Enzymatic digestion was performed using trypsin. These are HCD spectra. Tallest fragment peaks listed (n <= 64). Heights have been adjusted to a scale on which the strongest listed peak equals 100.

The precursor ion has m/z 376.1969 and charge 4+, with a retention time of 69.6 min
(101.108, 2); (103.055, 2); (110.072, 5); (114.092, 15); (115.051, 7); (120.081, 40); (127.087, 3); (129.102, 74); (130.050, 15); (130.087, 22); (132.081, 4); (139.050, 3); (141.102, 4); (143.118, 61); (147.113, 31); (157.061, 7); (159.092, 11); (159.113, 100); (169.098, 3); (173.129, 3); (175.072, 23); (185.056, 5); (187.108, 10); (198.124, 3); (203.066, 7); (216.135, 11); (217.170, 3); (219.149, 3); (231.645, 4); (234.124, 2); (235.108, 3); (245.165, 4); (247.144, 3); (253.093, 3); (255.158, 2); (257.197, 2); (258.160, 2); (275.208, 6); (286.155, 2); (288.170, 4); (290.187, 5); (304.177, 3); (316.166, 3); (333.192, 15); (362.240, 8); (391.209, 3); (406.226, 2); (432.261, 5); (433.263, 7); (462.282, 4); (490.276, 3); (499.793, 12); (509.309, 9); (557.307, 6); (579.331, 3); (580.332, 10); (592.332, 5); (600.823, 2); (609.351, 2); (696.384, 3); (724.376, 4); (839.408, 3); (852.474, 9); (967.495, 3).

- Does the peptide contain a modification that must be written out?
  No, none.

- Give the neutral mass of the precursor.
  The neutral mass is 1500.758 Da, from (m/z − 1.00728) × 4.

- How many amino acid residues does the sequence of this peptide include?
  Residue count: 13.

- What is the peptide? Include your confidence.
  SVDSDFRSVFSKK
Certainty: 0.99

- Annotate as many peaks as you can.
  y1 (147.11) | y2 (275.21) | y3 (362.24) | y4 (509.31) | y4 2+ (255.16) | y8 2+ (499.79) | y9 2+ (557.31) | y10 2+ (600.82) | b2 (187.11) | y1-H2O (129.10) | y1-NH3 (130.09) | y2-H2O (257.20) | b2-H2O (169.10) | a2 (159.11) | FRS internal (391.21) | FRSV internal (490.28) | immonium K (101.11) | immonium F (120.08)

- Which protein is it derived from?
  E3 SUMO-protein ligase RanBP2 (Ranbp2, Q9ERU9), residues 1457 to 1469.

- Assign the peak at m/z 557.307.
  At m/z 557.307: y9 2+, corresponding to the last 9 residues (DFRSVFSKK), charge 2+.

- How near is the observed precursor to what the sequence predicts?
  Theoretical m/z 376.1966; mass error +0.8 ppm.